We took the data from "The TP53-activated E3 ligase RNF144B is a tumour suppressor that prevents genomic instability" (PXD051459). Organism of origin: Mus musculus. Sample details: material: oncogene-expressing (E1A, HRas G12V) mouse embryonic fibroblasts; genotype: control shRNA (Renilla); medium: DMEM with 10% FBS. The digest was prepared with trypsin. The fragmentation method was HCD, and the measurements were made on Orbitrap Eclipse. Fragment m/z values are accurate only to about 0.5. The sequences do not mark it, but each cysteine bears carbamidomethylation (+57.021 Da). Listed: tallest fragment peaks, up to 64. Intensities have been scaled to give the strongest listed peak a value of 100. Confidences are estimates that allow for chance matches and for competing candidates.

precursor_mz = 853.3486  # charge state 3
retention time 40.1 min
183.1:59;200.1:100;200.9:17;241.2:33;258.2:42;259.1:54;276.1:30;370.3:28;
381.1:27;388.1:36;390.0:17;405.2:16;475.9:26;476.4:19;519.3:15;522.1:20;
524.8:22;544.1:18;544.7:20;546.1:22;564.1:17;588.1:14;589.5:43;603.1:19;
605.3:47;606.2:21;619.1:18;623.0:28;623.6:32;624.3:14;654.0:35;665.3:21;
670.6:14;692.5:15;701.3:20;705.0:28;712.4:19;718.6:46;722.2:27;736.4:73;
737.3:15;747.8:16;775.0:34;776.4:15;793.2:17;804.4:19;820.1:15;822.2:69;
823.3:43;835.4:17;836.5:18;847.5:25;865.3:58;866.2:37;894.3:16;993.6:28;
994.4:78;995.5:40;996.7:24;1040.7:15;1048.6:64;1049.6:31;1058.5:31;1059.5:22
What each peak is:
276.1  y(2)
405.2  y(3)
605.3  y(5)
736.4  y(6)
865.3  y(7)
994.4  y(8)
200.1  b(2)
1048.6  b(9)
524.8  b(9)++
589.5  b(10)++
654.0  b(11)++
718.6  b(12)++
804.4  b(7)-H2O
606.2  y(5) iso1
737.3  y(6) iso1
866.2  y(7) iso1
995.5  y(8) iso1
1049.6  b(9) iso1
Candidates, best first:
  AQLENHEPEEEEEEEMEAEEK (secure)
Modified residues: none
Molecular formula: C103H156N26O48S
Theoretical neutral mass: 2557.0286 Da
Error: -1.8 ppm
Explained intensity: 40%
Backbone bonds with an ion: 11 of 20
Protein match: RNA polymerase II-associated factor 1 homolog (Paf1, Q8K2T8)
Position in protein: 369-389
Observed mass: 2557.024 Da